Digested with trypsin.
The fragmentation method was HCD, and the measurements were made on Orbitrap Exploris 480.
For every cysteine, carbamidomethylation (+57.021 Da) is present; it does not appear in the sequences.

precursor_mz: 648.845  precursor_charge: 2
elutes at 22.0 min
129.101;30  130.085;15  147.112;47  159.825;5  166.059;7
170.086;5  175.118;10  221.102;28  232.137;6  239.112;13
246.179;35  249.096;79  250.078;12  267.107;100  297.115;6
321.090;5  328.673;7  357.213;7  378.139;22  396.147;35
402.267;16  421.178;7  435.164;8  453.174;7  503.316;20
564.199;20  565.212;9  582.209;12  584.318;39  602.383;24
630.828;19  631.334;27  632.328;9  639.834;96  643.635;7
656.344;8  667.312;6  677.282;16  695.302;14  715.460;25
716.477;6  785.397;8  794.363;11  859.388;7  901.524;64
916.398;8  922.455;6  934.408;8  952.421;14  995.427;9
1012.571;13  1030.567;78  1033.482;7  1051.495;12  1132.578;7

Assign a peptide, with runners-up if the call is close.
Q[Deamidated]HEGEIVTGVVK
Certainty: 0.99

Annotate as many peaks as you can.
147.112 y1, 246.179 y2, 402.267 y4, 503.316 y5, 602.383 y6, 715.460 y7, 901.524 y9, 1030.567 y10, 584.318 y11++, 267.107 b2, 396.147 b3, 453.174 b4, 582.209 b5, 695.302 b6, 794.363 b7, 952.421 b9, 1051.495 b10, 129.101 y1-H2O, 130.085 y1-NH3, 1012.571 y10-H2O, 249.096 b2-H2O, 250.078 b2-NH3, 378.139 b3-H2O, 435.164 b4-H2O, 564.199 b5-H2O, 677.282 b6-H2O, 934.408 b9-H2O, 1033.482 b10-H2O, 239.112 a2, 639.834 p-H2O++

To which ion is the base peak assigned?
The peak at m/z 267.107 is assigned to b2, which represents the first 2 residues (QH), charge 1+.